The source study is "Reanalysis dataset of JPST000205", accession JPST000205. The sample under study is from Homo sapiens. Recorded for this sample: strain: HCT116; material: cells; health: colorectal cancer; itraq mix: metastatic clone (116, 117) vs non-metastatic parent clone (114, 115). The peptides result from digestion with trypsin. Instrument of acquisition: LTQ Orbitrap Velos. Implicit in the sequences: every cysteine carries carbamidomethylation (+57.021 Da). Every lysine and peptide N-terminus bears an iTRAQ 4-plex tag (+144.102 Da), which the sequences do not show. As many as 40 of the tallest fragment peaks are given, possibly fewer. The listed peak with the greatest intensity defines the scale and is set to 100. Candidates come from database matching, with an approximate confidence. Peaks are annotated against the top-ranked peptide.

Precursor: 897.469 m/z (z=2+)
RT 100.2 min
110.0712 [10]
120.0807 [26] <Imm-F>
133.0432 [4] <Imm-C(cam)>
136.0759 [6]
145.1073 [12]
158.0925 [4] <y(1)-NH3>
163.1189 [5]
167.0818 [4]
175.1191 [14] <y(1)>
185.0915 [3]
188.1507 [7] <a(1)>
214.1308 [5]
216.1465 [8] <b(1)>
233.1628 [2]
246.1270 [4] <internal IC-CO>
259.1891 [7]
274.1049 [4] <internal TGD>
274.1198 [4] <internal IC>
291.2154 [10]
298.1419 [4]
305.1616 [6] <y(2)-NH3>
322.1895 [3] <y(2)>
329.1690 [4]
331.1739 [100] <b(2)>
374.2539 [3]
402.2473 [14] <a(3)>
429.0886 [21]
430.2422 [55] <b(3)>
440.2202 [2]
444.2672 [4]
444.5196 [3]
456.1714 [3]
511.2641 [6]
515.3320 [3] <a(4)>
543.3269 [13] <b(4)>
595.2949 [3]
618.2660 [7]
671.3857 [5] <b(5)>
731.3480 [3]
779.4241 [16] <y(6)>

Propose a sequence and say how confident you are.
* ADVIQATGDAICIFR | high

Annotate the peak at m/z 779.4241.
m/z 779.4241 is assigned as y(6), that is, the last 6 residues (AICIFR), charge 1+.

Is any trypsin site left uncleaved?
None.

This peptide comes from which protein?
FACT complex subunit SSRP1 (SSRP1, Q08945), residues 189 to 203.